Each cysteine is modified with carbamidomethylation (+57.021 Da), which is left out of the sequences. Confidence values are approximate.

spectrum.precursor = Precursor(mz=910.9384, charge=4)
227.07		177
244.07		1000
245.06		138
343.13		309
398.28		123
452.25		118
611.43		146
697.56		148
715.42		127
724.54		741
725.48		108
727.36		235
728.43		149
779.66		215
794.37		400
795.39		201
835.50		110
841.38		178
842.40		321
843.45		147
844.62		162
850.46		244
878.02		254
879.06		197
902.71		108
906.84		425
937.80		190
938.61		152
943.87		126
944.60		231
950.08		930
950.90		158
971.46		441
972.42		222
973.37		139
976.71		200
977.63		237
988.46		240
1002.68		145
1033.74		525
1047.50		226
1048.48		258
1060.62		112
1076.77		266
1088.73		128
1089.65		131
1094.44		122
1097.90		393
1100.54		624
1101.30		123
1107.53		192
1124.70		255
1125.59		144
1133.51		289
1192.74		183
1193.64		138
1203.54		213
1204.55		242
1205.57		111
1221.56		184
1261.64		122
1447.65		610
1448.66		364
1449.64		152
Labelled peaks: 398.28: y3; 727.36: y6; 842.40: y7; 971.46: y8; 1107.53: y9; 1221.56: y10; 611.43: y10^2; 1447.65: y12; 724.54: y12^2; 937.80: y16^2; 1002.68: y17^2; 1124.70: y19^2; 1192.74: y20^2; 841.38: y21^3; 950.08: y24^3; 988.46: y25^3; 1076.77: y27^3; 1100.54: y28^3; 1133.51: y29^3; 244.07: b2; 343.13: b3; 794.37: b7; 697.56: b12^2; 1097.90: b19^2; 1203.54: y10-H2O; 1204.55: y10-NH3; 227.07: b2-NH3; 1088.73: b19-H2O^2; 1033.74: b18^2 or y26^3; 795.39: b7+i; 843.45: y7+i; 972.42: y8+i; 1205.57: y10-NH3+i; 1448.66: y12+i
Peptide: DQVAEK[Label:13C(6)15N(2)]DPTQHK[Label:13C(6)15N(2)]EDEGEIQPENK[Label:13C(6)15N(2)]EDSIENVR[Label:13C(6)15N(4)]
Confidence: 99%
Precursor mass error: +0.5 ppm
Explained intensity: 68%
Measured neutral mass: 3639.724 Da

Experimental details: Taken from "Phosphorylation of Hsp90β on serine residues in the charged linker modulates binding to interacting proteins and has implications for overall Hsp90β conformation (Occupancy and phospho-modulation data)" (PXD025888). organism=Homo sapiens. Which instrument? Orbitrap Fusion. Fragments were measured at unit resolution, so match them within 0.5 m/z.